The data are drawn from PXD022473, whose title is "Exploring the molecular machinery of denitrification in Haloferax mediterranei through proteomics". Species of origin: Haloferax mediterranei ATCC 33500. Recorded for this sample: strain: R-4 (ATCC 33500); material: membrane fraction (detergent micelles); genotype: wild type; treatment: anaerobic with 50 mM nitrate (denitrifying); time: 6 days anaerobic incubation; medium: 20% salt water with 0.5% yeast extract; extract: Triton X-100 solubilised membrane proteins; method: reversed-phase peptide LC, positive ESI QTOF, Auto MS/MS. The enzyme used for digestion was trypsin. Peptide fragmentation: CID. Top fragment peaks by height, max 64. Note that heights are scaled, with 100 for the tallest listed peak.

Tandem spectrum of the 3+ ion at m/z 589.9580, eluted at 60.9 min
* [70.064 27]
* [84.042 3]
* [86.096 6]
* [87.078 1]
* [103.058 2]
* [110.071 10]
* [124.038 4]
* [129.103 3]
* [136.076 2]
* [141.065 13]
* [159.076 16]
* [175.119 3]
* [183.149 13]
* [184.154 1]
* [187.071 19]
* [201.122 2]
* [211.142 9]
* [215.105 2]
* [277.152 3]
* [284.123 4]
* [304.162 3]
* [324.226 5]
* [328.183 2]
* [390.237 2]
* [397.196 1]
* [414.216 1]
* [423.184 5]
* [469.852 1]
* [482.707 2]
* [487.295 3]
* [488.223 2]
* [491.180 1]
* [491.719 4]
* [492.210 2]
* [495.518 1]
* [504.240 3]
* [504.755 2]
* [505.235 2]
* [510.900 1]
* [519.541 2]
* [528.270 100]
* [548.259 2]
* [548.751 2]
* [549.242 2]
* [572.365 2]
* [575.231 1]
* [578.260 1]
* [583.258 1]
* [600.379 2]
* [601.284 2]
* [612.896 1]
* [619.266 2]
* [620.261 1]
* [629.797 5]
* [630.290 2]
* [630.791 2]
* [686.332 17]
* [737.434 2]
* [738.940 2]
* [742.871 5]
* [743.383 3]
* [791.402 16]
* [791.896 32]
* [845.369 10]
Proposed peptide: GEPLLYLHPEDAEER (99%)
PTMs: none
Share of listed intensity explained: 43%
Backbone bonds with an ion: 11 of 14
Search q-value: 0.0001
Taxon: Haloferax mediterranei
Stretches of unproven order: G1-E2, P9-E10, A12-E13
Interpreted peaks:
- imm(P), 70.064
- imm(L/I), 86.096
- imm(H), 110.071
- imm(Y), 136.076
- a2, 159.076
- y1, 175.119
- b2, 187.071
- b3, 284.123
- y2, 304.162
- int. PLL, 324.226
- int. LLY, 390.237
- int. YLH, 414.216
- y7²⁺, 423.184
- y8-H2O²⁺, 482.707
- int. PLLY, 487.295
- y8²⁺, 491.719
- y4, 504.240
- y9²⁺, 548.259
- int. PLLYL, 600.379
- y5, 619.266
- y10²⁺, 629.797
- y11²⁺, 686.332
- int. PLLYLH, 737.434
- y12²⁺, 742.871
- y13²⁺, 791.402
- y7, 845.369